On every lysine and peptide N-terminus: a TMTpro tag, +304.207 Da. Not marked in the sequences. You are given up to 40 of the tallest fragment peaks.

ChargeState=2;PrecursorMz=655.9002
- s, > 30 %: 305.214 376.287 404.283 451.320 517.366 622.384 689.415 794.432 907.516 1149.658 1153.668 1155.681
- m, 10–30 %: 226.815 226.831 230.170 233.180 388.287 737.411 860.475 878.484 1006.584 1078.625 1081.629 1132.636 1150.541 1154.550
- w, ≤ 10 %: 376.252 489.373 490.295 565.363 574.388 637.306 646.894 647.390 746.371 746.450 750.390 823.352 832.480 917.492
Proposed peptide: VIGDGNK [0.99]
Mods: only the fixed ones | Molecular formula: C45[13C]14H101N11[15N]4O17 | Calculated mass: 1309.7851 Da | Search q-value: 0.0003 | From protein: Alkyl hydroperoxide reductase, subunit F (ahpF, Q6MK91) | Position in protein: 419-425 | Species: Bdellovibrio bacteriovorus | Measured neutral mass: 1309.786 Da
Annotated peaks:
404.28 b1
622.38 y3
907.52 y6
689.42 b4
794.43 y5
517.37 b2
376.29 a1
305.21 whole tag
451.32 y1
860.48 b6
737.41 y4
574.39 b3
565.36 y2
647.39 p-NH3++
646.89 p-H2O++
489.37 a2
832.48 a6

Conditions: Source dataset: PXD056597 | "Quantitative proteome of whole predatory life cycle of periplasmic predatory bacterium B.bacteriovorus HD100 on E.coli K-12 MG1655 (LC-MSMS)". The sample is from Bdellovibrio bacteriovorus HD100. Sample conditions: strain: HD100 and K-12 MG1655; material: cell pellet; genotype: wild type; medium: Ca/HEPES buffer. Protease for the digest: trypsin. What were the spectra measured on? Orbitrap Fusion Lumos.